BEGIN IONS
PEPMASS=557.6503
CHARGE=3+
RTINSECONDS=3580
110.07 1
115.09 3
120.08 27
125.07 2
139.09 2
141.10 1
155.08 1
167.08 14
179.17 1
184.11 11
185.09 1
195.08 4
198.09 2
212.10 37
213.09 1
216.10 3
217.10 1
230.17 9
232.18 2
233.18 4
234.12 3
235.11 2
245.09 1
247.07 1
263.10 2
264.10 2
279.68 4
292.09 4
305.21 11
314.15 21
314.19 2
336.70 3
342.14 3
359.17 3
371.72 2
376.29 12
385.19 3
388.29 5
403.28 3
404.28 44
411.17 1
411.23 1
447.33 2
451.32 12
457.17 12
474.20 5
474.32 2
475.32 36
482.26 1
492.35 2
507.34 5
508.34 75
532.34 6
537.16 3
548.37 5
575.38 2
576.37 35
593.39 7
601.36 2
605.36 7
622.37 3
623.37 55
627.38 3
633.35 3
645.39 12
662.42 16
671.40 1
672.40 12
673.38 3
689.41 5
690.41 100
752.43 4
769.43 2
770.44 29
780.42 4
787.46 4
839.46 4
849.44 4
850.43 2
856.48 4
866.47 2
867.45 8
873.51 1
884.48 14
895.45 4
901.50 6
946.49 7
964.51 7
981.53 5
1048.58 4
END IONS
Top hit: [TMTpro]-VATNPNFDGK[TMTpro] (almost certain, 99%)
Mods: a TMTpro tag on the N-terminus and a TMTpro tag on K10
Elemental formula: C62[13C]14H121N15[15N]4O22
Precursor error: +0.4 ppm
Intensity explained: 74%
Backbone bonds with an ion: 9 of 9
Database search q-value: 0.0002
Protein match: Atlastin-1 (Atl1, Q6PST4)
Position in protein: 276-285
Observed mass: 1669.929 Da
Residues whose order the peaks leave open: none
Marked peaks: F immonium 120.08, internal NP-CO 184.11, internal TN-H2O 198.09, internal NP 212.10, internal TN 216.10, internal FD-CO 235.11, internal FD 263.10, intact tag 305.21, internal PNF 359.17, a_1+ 376.29, b_1+ 404.28, a_2+ 447.33, y_1+ 451.32, internal PNFD 474.20, b_2+ 475.32, y_6-H2O++ 482.26, y_2+ 508.34, a_3+ 548.37, b_3+ 576.37, y_3-H2O+ 605.36, y_3+ 623.37, a_4+ 662.42, b_4-H2O+ 672.40, b_4-NH3+ 673.38, b_4+ 690.41, y_4-H2O+ 752.43, y_4+ 770.44, b_5+ 787.46, y_5-H2O+ 866.47, y_5-NH3+ 867.45, a_6+ 873.51, y_5+ 884.48, b_6+ 901.50, y_6-NH3+ 964.51, y_6+ 981.53, b_7+ 1048.58

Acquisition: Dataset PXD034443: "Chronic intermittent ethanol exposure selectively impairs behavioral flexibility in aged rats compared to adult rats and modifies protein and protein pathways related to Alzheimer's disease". organism=Rattus norvegicus. Sample details: material: hippocampus; time: young adult (8 weeks old at start); tmt mix: ethanol gavage and water gavage rats; fraction: 5. Protein digestion was performed with trypsin. Instrument = Q Exactive HF.